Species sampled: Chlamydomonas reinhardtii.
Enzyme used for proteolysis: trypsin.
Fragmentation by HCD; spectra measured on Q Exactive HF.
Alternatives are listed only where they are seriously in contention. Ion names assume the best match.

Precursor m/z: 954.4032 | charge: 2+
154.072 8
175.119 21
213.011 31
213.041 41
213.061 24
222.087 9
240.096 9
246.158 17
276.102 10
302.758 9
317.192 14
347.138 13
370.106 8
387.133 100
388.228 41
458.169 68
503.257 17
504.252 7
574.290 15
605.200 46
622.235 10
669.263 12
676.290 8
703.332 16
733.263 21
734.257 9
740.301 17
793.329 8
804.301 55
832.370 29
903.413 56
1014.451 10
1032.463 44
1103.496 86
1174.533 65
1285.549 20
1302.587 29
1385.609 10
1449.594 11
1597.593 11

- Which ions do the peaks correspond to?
  y1 (175.119), b2-NH3 (240.096), y2 (246.158), internal-QM[+15.9949] (276.102), y3 (317.192), internal-QM[+15.9949]A (347.138), b3-NH3 (387.133), y4 (388.228), b4-NH3 (458.169), y5 (503.257), y6 (574.290), y7 (703.332), y8 (832.370), y9 (903.413), y10-H2O (1014.451), y10 (1032.463), y11 (1103.496), y12 (1174.533), y13-NH3 (1285.549), y13 (1302.587)

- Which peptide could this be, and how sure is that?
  {"QQM[+15.9949]AMQAAEAEEADAAAR": 0.90}

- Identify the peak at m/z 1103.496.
  The annotation at m/z 1103.496 is y11, which stands for the last 11 residues (AEAEEADAAAR), charge 1+.